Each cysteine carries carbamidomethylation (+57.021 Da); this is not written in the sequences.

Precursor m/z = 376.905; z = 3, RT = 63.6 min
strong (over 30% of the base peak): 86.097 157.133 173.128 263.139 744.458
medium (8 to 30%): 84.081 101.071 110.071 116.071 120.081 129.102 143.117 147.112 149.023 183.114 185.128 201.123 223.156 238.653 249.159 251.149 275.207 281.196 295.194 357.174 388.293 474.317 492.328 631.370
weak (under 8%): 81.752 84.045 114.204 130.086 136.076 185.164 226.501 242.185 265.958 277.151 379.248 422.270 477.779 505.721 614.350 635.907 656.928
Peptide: ALTVLNELKK
Posterior probability: 0.99
Intensity explained: 47% | Backbone bonds with an ion: 7 of 9 | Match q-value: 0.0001 | Precursor neutral mass: 1127.693 Da
Assigned peaks: 84.045 immonium E-H2O | 84.081 immonium K-NH3 | 86.097 immonium L/I | 129.102 y1-H2O | 130.086 y1-NH3 | 147.112 y1 | 157.133 a2 | 185.128 b2 | 275.207 y2 | 357.174 internal-LNE | 388.293 y3 | 422.270 y7^2+ | 614.350 y5-NH3 | 631.370 y5 | 744.458 y6

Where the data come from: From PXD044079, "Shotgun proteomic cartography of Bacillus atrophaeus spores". The sample derives from Bacillus atrophaeus ATCC 9372. Recorded for this sample: strain: ATCC 9372; material: spores; extract: SDS-PAGE single band, trypsin digest. Digestion of the proteins employed trypsin. For these measurements the instrument was Q Exactive HF.